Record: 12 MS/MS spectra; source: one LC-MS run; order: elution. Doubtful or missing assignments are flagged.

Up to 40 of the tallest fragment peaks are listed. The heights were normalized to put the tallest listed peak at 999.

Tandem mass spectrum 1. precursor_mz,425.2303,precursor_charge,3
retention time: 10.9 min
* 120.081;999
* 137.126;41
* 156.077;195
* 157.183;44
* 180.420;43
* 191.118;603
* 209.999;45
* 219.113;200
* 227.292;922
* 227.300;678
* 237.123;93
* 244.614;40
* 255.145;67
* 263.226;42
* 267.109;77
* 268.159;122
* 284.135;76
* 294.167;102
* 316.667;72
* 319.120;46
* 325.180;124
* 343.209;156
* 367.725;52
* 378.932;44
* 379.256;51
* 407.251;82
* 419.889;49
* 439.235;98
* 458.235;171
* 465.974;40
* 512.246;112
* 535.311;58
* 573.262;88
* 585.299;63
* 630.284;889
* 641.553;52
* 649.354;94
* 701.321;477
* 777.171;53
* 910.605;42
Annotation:
156.077	y1
284.135	y2
512.246	y4
294.167	b2
407.251	b3
535.311	b4
268.159	b4²⁺
649.354	b5
325.180	b5²⁺
439.235	b7²⁺
267.109	y2-NH3
316.667	b5-NH3²⁺
379.256	a3
Potential peptides:
1) RHIQNIDIQH, probability 99%
Molecular formula: C54H88N20O16
Cleavages seen: 8 of 9
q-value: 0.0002
Observed mass: 1272.669 Da

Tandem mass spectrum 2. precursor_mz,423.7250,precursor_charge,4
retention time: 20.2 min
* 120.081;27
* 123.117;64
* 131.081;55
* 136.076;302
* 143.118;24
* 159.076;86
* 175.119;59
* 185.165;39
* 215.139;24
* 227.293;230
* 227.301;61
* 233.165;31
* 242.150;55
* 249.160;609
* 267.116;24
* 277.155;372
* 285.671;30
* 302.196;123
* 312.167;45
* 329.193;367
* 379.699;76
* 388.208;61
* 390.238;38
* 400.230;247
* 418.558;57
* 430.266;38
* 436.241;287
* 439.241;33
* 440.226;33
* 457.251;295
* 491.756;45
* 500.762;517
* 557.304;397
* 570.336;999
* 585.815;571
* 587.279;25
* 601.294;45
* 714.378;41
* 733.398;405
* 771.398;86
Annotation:
175.119	y1
329.193	y3
457.251	y4
570.336	y5
285.671	y5²⁺
733.398	y6
312.167	y3-NH3
439.241	y4-H2O
440.226	y4-NH3
277.155	y5-NH3²⁺
143.118	a2
242.150	internal LQ
390.238	internal IYL
136.076	imm Y
Potential peptides:
1) LGSYEHRIYLQPGR as its M+3 isotope, probability 90%
Molecular formula: C76H117N23O21
Cleavages seen: 5 of 13
Observed mass: 1690.871 Da (M+3 peak)

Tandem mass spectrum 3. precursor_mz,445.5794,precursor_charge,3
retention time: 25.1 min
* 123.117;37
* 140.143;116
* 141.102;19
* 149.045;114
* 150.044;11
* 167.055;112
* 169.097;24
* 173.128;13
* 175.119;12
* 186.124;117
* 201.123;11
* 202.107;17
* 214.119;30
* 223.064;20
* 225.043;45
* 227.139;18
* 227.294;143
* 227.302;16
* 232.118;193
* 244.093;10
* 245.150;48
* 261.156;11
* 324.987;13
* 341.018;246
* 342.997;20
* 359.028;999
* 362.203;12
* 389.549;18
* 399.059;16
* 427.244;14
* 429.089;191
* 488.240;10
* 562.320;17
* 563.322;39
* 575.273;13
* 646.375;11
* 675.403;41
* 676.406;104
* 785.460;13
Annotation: nothing assigned
Potential peptides: unidentified
Observed mass: 1333.716 Da

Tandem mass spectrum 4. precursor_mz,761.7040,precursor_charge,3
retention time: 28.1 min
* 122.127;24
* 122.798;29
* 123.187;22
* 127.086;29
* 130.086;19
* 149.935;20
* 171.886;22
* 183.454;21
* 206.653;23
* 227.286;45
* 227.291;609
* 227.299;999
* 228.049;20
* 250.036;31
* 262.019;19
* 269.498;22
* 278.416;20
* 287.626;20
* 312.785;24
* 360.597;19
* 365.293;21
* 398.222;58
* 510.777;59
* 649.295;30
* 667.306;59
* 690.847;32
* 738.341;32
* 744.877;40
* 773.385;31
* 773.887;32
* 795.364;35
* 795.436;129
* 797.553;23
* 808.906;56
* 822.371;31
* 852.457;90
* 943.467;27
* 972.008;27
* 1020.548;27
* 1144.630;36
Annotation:
795.436	y8
398.222	y8²⁺
852.457	y9
1020.548	y11
510.777	y11²⁺
744.877	y17²⁺
773.385	y18²⁺
808.906	y19²⁺
943.467	y22²⁺
667.306	b8
738.341	b9
795.364	b10
130.086	y1-NH3
649.295	b8-H2O
773.887	y18²⁺ 13C
Potential peptides:
1) GEGGPP(ox)GVAGPP(ox)GGSGPAGPP(ox)GPQGVK, probability 30%
Observed mass: 2282.090 Da

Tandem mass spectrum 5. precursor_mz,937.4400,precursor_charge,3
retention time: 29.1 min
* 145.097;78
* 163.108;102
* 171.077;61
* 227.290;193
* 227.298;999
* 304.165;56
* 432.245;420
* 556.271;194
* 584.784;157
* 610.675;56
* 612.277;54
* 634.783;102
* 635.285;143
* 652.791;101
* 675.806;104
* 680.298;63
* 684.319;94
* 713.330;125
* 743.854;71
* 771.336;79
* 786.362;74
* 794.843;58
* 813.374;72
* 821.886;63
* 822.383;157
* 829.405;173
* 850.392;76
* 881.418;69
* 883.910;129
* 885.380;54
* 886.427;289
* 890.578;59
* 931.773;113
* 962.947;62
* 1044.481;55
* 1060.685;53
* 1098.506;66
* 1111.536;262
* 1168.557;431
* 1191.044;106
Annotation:
829.405	y8
886.427	y9
1111.536	y11
556.271	y11²⁺
1168.557	y12
584.784	y12²⁺
771.336	b8
885.380	b9
634.783	b14²⁺
684.319	b15²⁺
786.362	b17²⁺
821.886	b18²⁺
850.392	b19²⁺
962.947	b21²⁺
675.806	b15-NH3²⁺
813.374	b18-NH3²⁺
171.077	internal P(ox)G
304.165	internal VGF
635.285	b14²⁺ 13C
Potential peptides:
1) GNP(ox)GSRGENGPTGAVGFAGPQGP(ox)DGQP(ox)GVK, probability 35%
Observed mass: 2809.298 Da

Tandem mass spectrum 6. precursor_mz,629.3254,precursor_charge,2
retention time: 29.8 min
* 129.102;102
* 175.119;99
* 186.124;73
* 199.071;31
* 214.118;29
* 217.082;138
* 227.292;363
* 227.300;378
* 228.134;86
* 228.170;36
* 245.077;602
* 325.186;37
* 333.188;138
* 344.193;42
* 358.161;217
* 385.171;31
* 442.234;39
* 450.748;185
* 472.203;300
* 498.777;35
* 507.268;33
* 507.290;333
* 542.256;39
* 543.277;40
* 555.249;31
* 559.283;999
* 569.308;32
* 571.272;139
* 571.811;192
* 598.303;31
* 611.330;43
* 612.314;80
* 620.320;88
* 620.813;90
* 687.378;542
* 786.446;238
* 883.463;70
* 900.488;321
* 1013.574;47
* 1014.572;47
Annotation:
175.119	y1
333.188	y3
559.283	y5
687.378	y6
344.193	y6²⁺
786.446	y7
900.488	y8
450.748	y8²⁺
1013.574	y9
507.290	y9²⁺
571.811	y10²⁺
245.077	b2
358.161	b3
472.203	b4
571.272	b5
542.256	y5-NH3
883.463	y8-NH3
442.234	y8-NH3²⁺
498.777	y9-NH3²⁺
217.082	a2
543.277	a5
620.320	prec-H2O²⁺
620.813	prec-NH3²⁺
186.124	internal NV-CO
214.118	internal NV
228.134	internal LN
228.170	internal VK
385.171	internal PEGT
1014.572	y9 13C
Potential peptides:
1) DELNVKPEGTR, probability 99%
Molecular formula: C52H88N16O20
Cleavages seen: 8 of 10
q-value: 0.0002
Observed mass: 1256.636 Da

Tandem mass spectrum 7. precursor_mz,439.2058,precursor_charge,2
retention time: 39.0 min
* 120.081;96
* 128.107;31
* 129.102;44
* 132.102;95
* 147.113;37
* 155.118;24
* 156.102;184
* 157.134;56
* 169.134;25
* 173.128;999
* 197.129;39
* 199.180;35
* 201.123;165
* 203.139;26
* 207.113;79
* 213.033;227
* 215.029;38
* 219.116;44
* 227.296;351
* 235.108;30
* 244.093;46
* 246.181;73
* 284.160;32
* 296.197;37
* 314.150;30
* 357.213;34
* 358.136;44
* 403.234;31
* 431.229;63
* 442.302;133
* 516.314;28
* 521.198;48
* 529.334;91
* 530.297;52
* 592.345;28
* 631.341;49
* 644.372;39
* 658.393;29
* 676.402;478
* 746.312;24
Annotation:
132.102	y1
203.139	y2
357.213	y4
244.093	b2
358.136	b3
521.198	b4
746.312	b7
Potential peptides:
1) DQNYPGAI, probability 65%
Observed mass: 876.397 Da

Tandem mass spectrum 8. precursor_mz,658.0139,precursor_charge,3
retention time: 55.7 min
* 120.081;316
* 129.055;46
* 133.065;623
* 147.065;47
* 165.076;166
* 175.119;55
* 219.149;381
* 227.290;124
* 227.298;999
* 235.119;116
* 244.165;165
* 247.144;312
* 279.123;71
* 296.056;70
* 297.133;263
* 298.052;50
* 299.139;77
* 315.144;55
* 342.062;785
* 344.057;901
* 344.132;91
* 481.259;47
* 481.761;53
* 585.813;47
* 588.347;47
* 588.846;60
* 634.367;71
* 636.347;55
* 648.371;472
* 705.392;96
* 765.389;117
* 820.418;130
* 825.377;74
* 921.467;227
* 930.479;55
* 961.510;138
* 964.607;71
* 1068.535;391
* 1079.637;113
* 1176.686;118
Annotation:
175.119	y1
636.347	y5
765.389	y6
961.510	y8
481.259	y8²⁺
634.367	b6
120.081	imm F
481.761	y8²⁺ 13C
Potential peptides:
1) AVHVNLFETPVEAQYVR, probability 85%
Molecular formula: C90H138N24O26
Cleavages seen: 5 of 16
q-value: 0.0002
Observed mass: 1971.020 Da

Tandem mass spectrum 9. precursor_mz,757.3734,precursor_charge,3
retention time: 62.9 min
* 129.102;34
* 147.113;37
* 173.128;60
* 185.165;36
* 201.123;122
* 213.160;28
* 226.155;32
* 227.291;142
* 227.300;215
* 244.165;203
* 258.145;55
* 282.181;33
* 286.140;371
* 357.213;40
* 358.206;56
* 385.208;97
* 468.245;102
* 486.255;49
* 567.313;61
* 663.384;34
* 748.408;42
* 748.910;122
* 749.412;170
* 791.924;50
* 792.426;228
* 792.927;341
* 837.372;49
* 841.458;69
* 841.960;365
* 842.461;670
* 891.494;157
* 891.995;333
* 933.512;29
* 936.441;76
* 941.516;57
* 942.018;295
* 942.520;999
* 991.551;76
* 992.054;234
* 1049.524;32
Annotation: nothing assigned
Potential peptides: none found
Observed mass: 2269.098 Da

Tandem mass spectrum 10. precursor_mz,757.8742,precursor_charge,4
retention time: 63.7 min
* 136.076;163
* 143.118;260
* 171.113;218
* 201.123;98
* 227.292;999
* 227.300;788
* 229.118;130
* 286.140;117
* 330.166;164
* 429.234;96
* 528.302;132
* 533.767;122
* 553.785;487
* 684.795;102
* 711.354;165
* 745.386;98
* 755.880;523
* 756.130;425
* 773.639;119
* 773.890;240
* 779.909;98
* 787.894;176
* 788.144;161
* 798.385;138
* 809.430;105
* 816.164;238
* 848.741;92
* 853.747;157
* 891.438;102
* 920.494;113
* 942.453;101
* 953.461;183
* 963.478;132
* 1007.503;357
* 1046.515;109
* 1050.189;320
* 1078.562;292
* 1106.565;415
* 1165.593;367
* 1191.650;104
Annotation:
920.494	y8
1078.562	y10
1191.650	y11
745.386	y14²⁺
853.747	y24³⁺
891.438	y25³⁺
953.461	y27³⁺
171.113	b2
286.140	b3
1046.515	b11-NH3
143.118	a2
Potential peptides:
1) VADALTNAVAHVDDM(ox)P(ox)NALSALSDLHAHK, probability 35%
Observed mass: 3027.468 Da

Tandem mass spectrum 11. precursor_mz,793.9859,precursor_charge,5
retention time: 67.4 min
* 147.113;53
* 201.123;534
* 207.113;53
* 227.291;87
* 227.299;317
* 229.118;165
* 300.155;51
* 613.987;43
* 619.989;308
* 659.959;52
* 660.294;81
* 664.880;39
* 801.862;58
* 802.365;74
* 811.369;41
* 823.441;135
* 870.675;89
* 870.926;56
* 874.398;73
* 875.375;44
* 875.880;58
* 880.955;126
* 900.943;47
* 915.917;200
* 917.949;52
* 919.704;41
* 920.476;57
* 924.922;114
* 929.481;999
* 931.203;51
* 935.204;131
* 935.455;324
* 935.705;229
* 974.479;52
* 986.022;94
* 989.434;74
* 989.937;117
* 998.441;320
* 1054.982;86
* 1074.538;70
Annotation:
147.113	y1
664.880	y11²⁺
823.441	y14²⁺
880.955	y15²⁺
929.481	y16²⁺
619.989	y16³⁺
986.022	y17²⁺
229.118	b2
300.155	b3
874.398	b15²⁺
924.922	b16²⁺
998.441	b17²⁺
1054.982	b18²⁺
920.476	y16-H2O²⁺
915.917	b16-H2O²⁺
989.434	b17-H2O²⁺
201.123	a2
989.937	b17-H2O²⁺ 13C
Potential peptides:
1) DIASTPHELYRN(deam)DYATM(ox)LPDSTEIDQDTINRIIK, probability 75%
Observed mass: 3964.893 Da

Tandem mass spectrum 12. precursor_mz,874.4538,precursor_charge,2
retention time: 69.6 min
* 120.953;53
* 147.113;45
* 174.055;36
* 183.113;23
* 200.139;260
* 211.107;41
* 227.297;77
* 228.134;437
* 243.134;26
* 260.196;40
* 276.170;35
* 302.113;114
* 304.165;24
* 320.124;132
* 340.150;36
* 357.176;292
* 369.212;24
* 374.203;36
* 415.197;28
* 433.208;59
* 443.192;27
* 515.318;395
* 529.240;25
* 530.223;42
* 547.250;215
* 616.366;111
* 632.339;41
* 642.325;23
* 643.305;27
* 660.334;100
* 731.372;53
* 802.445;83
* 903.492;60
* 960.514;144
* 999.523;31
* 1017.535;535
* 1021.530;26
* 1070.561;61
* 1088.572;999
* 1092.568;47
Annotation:
147.113	y1
260.196	y2
515.318	y5
616.366	y6
802.445	y7
903.492	y8
960.514	y9
1017.535	y10
1088.572	y11
228.134	b2
357.176	b3
547.250	b4
660.334	b5
731.372	b6
999.523	y10-H2O
1070.561	y11-H2O
211.107	b2-NH3
340.150	b3-NH3
529.240	b4-H2O
530.223	b4-NH3
642.325	b5-H2O
643.305	b5-NH3
200.139	a2
632.339	a5
243.134	internal LE
276.170	internal W(kyn)I-CO
302.113	internal EW(kyn)-H2O
304.165	internal W(kyn)I
320.124	internal EW(kyn)
369.212	internal PSAL
415.197	internal LEW(kyn)-H2O
433.208	internal LEW(kyn)
Potential peptides:
1) NLEW(kyn)IAGGTWTPSALK, probability 90%
Molecular formula: C80H122N20O24
Cleavages seen: 12 of 15
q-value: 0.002
Observed mass: 1746.893 Da

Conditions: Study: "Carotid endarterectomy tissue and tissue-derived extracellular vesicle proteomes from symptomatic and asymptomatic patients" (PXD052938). The sample analysed here came from Homo sapiens. Proteins were proteolysed with trypsin. The measurements used Orbitrap Exploris 480 as the mass spectrometer and HCD for fragmentation.